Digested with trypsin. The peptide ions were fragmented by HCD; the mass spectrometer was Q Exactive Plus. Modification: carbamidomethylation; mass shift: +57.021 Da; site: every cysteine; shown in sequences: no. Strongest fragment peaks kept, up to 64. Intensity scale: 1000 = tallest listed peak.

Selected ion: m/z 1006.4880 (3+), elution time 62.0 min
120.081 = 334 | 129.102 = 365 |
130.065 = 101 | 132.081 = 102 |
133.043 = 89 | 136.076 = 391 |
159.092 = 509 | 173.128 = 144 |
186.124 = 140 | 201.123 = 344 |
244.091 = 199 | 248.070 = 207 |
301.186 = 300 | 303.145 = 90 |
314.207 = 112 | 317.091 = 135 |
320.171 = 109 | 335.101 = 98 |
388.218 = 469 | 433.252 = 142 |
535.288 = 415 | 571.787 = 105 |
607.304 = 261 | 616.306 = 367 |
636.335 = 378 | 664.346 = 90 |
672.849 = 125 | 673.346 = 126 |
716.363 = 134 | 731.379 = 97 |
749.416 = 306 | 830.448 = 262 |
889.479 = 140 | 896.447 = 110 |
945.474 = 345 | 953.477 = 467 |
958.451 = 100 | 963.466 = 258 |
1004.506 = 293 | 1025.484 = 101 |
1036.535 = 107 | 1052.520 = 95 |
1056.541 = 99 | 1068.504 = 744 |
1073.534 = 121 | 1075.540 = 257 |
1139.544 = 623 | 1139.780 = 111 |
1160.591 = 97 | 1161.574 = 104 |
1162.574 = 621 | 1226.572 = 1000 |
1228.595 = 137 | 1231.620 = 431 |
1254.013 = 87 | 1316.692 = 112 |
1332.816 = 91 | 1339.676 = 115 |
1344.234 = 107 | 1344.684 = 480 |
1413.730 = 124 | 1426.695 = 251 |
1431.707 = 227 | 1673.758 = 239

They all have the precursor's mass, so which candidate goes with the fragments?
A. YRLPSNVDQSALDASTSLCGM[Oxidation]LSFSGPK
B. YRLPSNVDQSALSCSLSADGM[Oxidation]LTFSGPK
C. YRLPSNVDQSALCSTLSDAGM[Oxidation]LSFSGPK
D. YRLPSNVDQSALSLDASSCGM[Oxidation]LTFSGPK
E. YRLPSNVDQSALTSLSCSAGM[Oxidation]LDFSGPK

B, YRLPSNVDQSALSCSLSADGM[Oxidation]LTFSGPK.

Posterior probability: 0.99
What each peak is:
ion	m/z
imm F	120.081
y1-H2O+	129.102
imm C(cam)	133.043
imm Y	136.076
internal LS-CO	173.128
internal LS	201.123
internal DQ	244.091
internal SC	248.070
y3+	301.186
b2-NH3+	303.145
internal SCS-H2O	317.091
b2+	320.171
internal SCS	335.101
y4+	388.218
b3+	433.252
y5+	535.288
b10-H2O++	571.787
b11-H2O++	607.304
b11++	616.306
y6+	636.335
b12-NH3++	664.346
b12++	672.849
b12++ 13C	673.346
b13++	716.363
b6+	731.379
y7+	749.416
b7+	830.448
y9-CH4SO+	889.479
y8+	896.447
b8+	945.474
y9+	953.477
y10-CH4SO+	1004.506
y10+	1068.504
b9+	1073.534
y11-CH4SO+	1075.540
y11+	1139.544
b10+	1160.591
y12-CH4SO+	1162.574
y12+	1226.572
b11+	1231.620
a12+	1316.692
y13+	1339.676
b12+	1344.684
b13-H2O+	1413.730
y14+	1426.695
b13+	1431.707
y16+	1673.758